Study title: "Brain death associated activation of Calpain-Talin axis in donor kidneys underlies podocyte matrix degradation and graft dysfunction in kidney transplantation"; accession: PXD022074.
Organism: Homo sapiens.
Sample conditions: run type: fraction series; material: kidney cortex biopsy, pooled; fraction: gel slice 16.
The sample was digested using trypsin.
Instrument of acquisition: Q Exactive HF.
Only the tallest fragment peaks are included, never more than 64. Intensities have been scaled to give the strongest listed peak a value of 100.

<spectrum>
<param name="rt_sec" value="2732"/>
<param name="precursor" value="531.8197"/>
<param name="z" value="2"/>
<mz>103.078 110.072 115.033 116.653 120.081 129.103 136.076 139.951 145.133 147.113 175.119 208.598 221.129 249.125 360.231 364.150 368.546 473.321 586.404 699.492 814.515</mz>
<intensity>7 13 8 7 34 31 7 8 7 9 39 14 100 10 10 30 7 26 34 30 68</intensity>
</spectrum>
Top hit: TFDLLIGKR (confidence 99%)
Chemical formula: C49H83N13O13 | Theoretical neutral mass: 1061.6233 Da | Error: +1.4 ppm | Share of listed intensity explained: 76% | Bond coverage: 6 of 8 | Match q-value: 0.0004 | From protein: Arginase-2, mitochondrial (ARG2, P78540) | Protein positions: 234-242 | Order not shown by the fragments: T1-F2, G7-K8
Ion assignments: immonium F at 120.081; y1 at 175.119; a2 at 221.129; b2 at 249.125; y3 at 360.231; b3 at 364.150; y4 at 473.321; y5 at 586.404; y6 at 699.492; y7 at 814.515